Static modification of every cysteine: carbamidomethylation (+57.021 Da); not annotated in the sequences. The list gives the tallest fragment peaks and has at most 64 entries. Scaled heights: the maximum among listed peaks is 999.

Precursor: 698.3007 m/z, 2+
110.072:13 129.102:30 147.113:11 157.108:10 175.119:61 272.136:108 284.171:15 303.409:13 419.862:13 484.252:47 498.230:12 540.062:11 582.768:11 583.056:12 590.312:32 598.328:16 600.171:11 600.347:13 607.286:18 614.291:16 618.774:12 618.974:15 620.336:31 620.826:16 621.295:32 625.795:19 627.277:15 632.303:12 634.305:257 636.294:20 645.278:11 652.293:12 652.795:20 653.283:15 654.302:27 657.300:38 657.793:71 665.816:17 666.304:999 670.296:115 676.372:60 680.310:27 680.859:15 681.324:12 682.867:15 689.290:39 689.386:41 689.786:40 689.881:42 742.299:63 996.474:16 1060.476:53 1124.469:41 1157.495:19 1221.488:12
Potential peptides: {"RDPEEDGM[Oxidation]M[Oxidation]KR": "confident"}
Elemental formula: C53H90N18O22S2
Theoretical neutral mass: 1394.5918 Da
Error: -3.6 ppm
Share of listed intensity explained: 54%
Backbone bonds with an ion: 5 of 10
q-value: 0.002
Order taken from the database: R1-D2, P3-E4, G7-K10
Labelled peaks:
175.12	y1
654.30	y5
1124.47	y9
272.14	b2
498.23	b4
627.28	b5
742.30	b6
1221.49	b10
157.11	y1-H2O
1060.48	y9-CH4SO
1157.50	b10-CH4SO
666.30	parent-CH4SO^2
689.79	parent-NH3^2

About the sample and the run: The origin of the sample is Homo sapiens. Digestion was done with trypsin. The fragmentation method was HCD, and the measurements were made on Q Exactive HF.